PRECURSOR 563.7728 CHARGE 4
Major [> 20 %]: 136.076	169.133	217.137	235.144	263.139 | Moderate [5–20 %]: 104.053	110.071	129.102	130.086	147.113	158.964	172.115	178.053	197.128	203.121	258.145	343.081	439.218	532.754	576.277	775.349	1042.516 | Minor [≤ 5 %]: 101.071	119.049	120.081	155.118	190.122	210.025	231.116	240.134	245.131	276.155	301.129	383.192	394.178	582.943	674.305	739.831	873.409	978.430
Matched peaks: y1 at 147.113, y2 at 276.155, y3 at 439.218, y4 at 576.277, y7 at 978.430, y11(2+) at 739.831, y12(2+) at 775.349, y14(2+) at 873.409, b2 at 263.139, b3 at 394.178, y1-H2O at 129.102, y1-NH3 at 130.086, y2-H2O at 258.145, b2-H2O at 245.131, a2 at 235.144, internal PV-CO at 169.133, internal PV at 197.128, internal VM-CO at 203.121, internal VM at 231.116, internal HY at 301.129, internal PVAD at 383.192, imm Q at 101.071, imm M at 104.053, imm H at 110.071, imm Y at 136.076
Sequences that fit:
  YVMLPVADQEKC[Carbamidomethyl]ELHYEK: 99%
Error: -1.4 ppm; Bond coverage: 10 of 17; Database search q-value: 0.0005; Protein match: Haptoglobin (Hp, P06866); Residues: 239-256

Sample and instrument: Organism of origin: Rattus norvegicus. Sample details: method: nanoLC-MS/MS, data-dependent acquisition, label-free. Proteolysis was carried out with trypsin.